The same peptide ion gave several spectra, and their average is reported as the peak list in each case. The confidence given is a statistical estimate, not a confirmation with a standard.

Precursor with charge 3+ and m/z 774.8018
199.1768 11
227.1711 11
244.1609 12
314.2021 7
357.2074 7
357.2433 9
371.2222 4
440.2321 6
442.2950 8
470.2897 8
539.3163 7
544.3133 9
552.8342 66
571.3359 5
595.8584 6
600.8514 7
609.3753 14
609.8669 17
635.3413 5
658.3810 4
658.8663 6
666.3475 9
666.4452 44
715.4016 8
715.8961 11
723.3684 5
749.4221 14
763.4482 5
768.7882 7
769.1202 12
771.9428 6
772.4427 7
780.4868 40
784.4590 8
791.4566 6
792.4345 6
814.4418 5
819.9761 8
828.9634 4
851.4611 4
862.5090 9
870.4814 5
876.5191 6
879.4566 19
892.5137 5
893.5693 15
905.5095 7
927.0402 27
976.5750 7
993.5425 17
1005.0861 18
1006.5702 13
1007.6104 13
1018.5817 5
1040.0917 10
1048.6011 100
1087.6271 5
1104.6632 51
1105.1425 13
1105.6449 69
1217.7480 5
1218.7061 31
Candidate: LLSGVTIAHGGVLPNINPVLLPK, 0.99
Calculated monoisotopic mass: 2321.3835 Da
Matched intensity: 70%
Bonds covered: 17 of 22
Order taken from the database: G10-V12, P18-L20, P22-K23
Fragment matches:
a_2 199.1768
b_2 227.1711
y_2 244.1609
b_3 314.2021
LSGV internal 357.2074
y_3 357.2433
b_4 371.2222
a_5 442.2950
b_5 470.2897
b_12-H2O++ 544.3133
y_10++ 552.8342
b_6 571.3359
b_13-H2O++ 600.8514
y_11++ 609.3753
y_11++ 13C 609.8669
PNINPV internal 635.3413
b_14++ 658.3810
y_6 666.4452
b_15++ 715.4016
b_15++ 13C 715.8961
precursor-H2O+++ 768.7882
precursor-NH3+++ 769.1202
b_16++ 771.9428
b_16++ 13C 772.4427
y_7 780.4868
y_15++ 784.4590
y_16++ 819.9761
b_17++ 828.9634
y_17++ 876.5191
b_9 892.5137
y_8 893.5693
y_19++ 976.5750
y_20++ 1005.0861
y_9 1007.6104
y_21++ 1048.6011
y_10 1104.6632
y_22++ 1105.1425
y_11 1217.7480
b_13 1218.7061

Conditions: organism=Zea mays. Tandem mass spectra were obtained by CID.